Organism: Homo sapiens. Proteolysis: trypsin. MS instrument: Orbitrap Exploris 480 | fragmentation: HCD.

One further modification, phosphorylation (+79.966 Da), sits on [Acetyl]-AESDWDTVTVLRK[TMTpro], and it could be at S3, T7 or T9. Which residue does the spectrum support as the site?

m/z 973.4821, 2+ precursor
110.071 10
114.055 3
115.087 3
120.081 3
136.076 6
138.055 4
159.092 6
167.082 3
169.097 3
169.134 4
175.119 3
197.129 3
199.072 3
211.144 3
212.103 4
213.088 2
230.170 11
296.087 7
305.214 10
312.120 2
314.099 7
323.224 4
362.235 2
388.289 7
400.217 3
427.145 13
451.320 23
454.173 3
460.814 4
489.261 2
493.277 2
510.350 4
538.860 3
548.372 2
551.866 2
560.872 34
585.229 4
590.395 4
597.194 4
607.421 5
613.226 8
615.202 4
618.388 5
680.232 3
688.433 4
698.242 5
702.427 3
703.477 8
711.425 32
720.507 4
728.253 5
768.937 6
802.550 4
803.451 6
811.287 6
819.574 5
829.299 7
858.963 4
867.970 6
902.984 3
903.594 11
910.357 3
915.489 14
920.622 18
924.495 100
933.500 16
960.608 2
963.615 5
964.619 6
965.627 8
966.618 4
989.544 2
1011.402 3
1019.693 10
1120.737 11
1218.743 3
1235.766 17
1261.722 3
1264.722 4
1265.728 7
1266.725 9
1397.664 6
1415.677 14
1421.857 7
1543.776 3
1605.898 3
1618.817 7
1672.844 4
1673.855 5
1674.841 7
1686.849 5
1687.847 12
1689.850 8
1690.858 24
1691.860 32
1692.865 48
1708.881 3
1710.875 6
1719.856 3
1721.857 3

The fragment evidence, y7²⁺ at 560.872, y9²⁺ at 711.425 and y8 at 1235.766, agrees with S3 but not with T7. The fragment evidence, y7²⁺ at 560.872, y9²⁺ at 711.425 and y5 at 920.622, agrees with S3 but not with T9. S3 carries the modification: [Acetyl]-AES[Phospho]DWDTVTVLRK[TMTpro].

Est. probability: 0.99
Explained peaks: 924.495 (prec-H3PO4²⁺); 560.872 (y7²⁺); 711.425 (y9²⁺); 451.320 (y1); 920.622 (y5); 1235.766 (y8); 427.145 (b4-H3PO4); 1120.737 (y7); 903.594 (y5-NH3); 305.214 (intact tag); 1019.693 (y6); 613.226 (b5-H3PO4); 703.477 (y3-NH3); 829.299 (b7-H3PO4); 1421.857 (y9); 1397.664 (b12-H3PO4); 768.937 (y10²⁺); 867.970 (y12-H3PO4²⁺); 159.092 (immonium W); 803.451 (y11-H3PO4²⁺); 618.388 (y8²⁺); 607.421 (y2); 728.253 (b6-H3PO4); 1686.849 (y11-NH3); 819.574 (y4); 720.507 (y3); 590.395 (y2-NH3); 802.550 (y4-NH3); 510.350 (y6²⁺); 114.055 (b1); 1218.743 (y8-NH3); 702.427 (y9-H2O²⁺); 1605.898 (y11-H3PO4); 551.866 (y7-H2O²⁺); 312.120 (b3-H3PO4)